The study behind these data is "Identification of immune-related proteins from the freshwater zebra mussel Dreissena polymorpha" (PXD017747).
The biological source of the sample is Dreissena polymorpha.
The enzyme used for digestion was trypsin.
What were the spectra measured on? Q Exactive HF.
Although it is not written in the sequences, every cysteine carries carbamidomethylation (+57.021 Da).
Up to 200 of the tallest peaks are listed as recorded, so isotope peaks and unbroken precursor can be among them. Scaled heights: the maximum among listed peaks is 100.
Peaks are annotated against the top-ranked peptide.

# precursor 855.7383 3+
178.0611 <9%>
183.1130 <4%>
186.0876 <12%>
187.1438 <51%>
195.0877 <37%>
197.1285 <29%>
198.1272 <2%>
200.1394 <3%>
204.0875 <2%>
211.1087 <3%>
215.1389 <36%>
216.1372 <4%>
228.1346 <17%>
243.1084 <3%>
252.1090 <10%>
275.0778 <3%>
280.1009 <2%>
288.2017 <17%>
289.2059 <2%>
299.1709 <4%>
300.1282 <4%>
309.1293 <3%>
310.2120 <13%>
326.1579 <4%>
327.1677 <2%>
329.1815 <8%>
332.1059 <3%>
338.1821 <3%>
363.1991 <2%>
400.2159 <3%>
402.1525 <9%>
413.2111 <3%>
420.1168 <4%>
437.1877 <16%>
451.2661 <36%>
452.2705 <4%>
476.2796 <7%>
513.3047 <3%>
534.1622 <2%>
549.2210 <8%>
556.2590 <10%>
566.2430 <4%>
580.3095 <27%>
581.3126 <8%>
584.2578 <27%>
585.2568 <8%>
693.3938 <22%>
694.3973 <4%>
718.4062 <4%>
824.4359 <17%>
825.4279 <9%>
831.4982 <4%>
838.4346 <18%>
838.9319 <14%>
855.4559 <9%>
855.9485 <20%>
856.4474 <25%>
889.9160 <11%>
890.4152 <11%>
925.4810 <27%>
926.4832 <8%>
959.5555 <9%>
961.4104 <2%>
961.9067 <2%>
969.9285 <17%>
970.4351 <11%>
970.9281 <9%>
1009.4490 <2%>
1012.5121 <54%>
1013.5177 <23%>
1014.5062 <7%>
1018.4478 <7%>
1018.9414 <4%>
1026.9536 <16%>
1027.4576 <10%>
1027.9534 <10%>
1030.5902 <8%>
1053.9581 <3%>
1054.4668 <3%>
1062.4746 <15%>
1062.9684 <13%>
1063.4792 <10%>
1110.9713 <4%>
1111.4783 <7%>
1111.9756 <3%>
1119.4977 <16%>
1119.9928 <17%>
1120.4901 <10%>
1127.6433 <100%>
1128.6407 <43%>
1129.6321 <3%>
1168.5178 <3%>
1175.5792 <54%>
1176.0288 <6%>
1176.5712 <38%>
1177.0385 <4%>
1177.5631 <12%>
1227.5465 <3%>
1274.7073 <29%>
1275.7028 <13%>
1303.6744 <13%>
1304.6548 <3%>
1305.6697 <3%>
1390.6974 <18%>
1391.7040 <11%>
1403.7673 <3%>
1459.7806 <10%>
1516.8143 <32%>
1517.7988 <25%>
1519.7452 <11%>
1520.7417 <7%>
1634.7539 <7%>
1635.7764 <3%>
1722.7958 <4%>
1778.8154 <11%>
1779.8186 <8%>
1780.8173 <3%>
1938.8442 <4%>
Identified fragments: 186.0876 internal-NA; 187.1438 a2; 197.1285 b2-H2O; 200.1394 internal-LN-CO; 215.1389 b2; 228.1346 internal-LN; 288.2017 y2; 289.2059 y2 iso1; 299.1709 internal-LNA; 300.1282 internal-NAN; 310.2120 b3-H2O; 329.1815 internal-TLN; 332.1059 internal-SDE; 400.2159 internal-TLNA; 413.2111 internal-LNAN; 420.1168 internal-CGSD; 451.2661 y3; 452.2705 y3 iso1; 513.3047 b5; 580.3095 y4; 581.3126 y4 iso1; 693.3938 y5; 694.3973 y5 iso1; 824.4359 y6; 889.9160 y15 2+; 890.4152 y15 2+ iso1; 925.4810 y7; 926.4832 y7 iso1; 961.4104 y16-NH3 2+; 961.9067 y16-NH3 2+ iso1; 969.9285 y16 2+; 970.4351 y16 2+ iso1; 970.9281 y16 2+ iso2; 1012.5121 y8; 1013.5177 y8 iso1; 1018.4478 y17-NH3 2+; 1018.9414 y17-NH3 2+ iso1; 1026.9536 y17 2+; 1027.4576 y17 2+ iso1; 1027.9534 y17 2+ iso2; 1053.9581 y18-NH3 2+; 1054.4668 y18-NH3 2+ iso1; 1062.4746 y18 2+; 1062.9684 y18 2+ iso1; 1063.4792 y18 2+ iso2; 1110.9713 y19-NH3 2+; 1111.4783 y19-NH3 2+ iso1; 1111.9756 y19-NH3 2+ iso2; 1119.4977 y19 2+; 1119.9928 y19 2+ iso1; 1120.4901 y19 2+ iso2; 1175.5792 y9; 1176.0288 y20 2+; 1303.6744 y10; 1390.6974 y11; 1391.7040 y11 iso1; 1519.7452 y12; 1520.7417 y12 iso1; 1634.7539 y13; 1778.8154 y15; 1779.8186 y15 iso1; 1780.8173 y15 iso2; 1938.8442 y16
ID: ITLNANCGSDESKYSTMLEYRL (confident)
PTMs: only the fixed ones
Formula: C108H173N29O39S2
Theoretical neutral mass: 2564.1887 Da
Precursor error: +1.7 ppm
Matched intensity: 55%
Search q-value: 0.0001
Protein match: KY-like immunoglobulin-like domain-containing protein (DPMN_098605, A0A9D4LCH7)
Location: 200-221
Species: Dreissena polymorpha
Residues the ladder does not order: I1-T2, G8-S9, R21-L22